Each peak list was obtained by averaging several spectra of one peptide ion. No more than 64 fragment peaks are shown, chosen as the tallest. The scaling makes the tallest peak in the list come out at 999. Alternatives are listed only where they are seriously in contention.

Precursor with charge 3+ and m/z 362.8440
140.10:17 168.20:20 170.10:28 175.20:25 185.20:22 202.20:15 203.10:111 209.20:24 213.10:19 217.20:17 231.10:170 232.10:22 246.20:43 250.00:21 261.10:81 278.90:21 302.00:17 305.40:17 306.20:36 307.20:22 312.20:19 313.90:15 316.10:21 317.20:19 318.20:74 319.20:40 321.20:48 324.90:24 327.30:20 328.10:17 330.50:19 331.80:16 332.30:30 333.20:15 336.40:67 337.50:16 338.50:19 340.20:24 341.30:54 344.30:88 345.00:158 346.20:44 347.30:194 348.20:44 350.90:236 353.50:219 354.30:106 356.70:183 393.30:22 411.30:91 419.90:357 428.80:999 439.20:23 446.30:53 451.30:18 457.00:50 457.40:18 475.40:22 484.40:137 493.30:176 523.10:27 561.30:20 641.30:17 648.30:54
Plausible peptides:
- TEAHSDVTAR [confident]
Protein's organism: Schizosaccharomyces pombe
Residues the ladder does not order: none
Peak assignments:
- y1, 175.20
- a2, 203.10
- b2, 231.10
- y2, 246.20
- b6++, 321.20
- y3, 347.30
- y7++, 393.30
- a4, 411.30
- y8-H2O++, 419.90
- y8++, 428.80
- b4, 439.20
- y4, 446.30
- y9-H2O++, 484.40
- y9++, 493.30
- y5, 561.30
- b6, 641.30
- y6, 648.30

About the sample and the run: The sample derives from Schizosaccharomyces pombe. Fragmentation technique: CID. The fragment scans are low resolution (about ±0.5 m/z).